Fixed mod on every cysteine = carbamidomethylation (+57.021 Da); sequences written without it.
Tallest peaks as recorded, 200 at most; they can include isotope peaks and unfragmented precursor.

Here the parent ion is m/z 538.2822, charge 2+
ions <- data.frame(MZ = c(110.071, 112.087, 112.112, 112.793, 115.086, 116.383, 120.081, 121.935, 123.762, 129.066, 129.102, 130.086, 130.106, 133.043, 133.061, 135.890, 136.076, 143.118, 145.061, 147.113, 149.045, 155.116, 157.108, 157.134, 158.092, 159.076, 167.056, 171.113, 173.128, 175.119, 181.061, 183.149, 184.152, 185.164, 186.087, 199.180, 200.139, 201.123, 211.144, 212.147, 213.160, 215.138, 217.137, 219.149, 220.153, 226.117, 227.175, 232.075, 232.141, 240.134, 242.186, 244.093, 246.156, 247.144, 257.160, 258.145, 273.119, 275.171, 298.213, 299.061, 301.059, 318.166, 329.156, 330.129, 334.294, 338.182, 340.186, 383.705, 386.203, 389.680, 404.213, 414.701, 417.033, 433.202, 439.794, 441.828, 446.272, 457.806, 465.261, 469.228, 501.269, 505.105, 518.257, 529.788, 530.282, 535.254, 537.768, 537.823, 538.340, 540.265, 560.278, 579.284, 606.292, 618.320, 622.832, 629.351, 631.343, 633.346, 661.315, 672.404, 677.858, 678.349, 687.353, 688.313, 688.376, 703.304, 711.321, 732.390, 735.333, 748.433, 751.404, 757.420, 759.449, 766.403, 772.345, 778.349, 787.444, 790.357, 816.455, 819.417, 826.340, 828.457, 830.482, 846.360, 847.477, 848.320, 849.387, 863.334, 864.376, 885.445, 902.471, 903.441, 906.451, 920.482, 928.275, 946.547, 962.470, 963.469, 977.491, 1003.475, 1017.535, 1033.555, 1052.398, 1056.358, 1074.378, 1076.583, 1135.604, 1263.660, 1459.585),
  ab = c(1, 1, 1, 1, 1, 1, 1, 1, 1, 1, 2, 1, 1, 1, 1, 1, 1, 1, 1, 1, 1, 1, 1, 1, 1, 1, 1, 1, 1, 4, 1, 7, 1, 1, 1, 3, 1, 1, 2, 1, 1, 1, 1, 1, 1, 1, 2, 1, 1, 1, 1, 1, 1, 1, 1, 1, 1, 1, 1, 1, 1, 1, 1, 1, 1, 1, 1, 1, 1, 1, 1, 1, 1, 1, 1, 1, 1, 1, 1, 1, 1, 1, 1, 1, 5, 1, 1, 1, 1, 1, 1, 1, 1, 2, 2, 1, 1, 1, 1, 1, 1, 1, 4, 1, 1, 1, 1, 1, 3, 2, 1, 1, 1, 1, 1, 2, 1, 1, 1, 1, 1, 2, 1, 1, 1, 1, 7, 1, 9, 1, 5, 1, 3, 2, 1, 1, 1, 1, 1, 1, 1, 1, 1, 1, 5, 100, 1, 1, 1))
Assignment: LLACGDGTLR
Assignment confidence: 85%
Modifications: only the fixed ones
Chemical formula: C44H78N14O15S
Monoisotopic mass: 1074.5492 Da
Cleavages seen: 6 of 9
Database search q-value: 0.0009
Organism: Homo sapiens
Observed mass: 1074.550 Da
Order not shown by the fragments: G5-D6, G7-L9
Annotated peaks: 112.087: Imm-R-17 | 133.043: Imm-C(cam) | 157.108: y1-18 | 158.092: y1-17 | 175.119: y1 | 199.180: a2 | 227.175: b2 | 298.213: b3 | 389.680: y7(2+) | 446.272: y4 | 618.320: y6 | 778.349: y7 | 849.387: y8 | 962.470: y9

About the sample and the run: Source organism: Homo sapiens. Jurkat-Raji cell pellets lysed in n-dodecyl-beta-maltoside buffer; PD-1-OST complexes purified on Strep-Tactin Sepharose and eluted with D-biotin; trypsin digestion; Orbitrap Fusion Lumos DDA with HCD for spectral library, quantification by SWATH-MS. Sample conditions: strain: Jurkat T cells with Raji B cells; material: cell lysate; extract: Strep-Tactin affinity purification of PD-1 complexes. The proteins were cleaved with trypsin. Acquisition was done on Orbitrap Fusion Lumos. Fragments with a clear isotope pattern were recalculated as singly charged ions.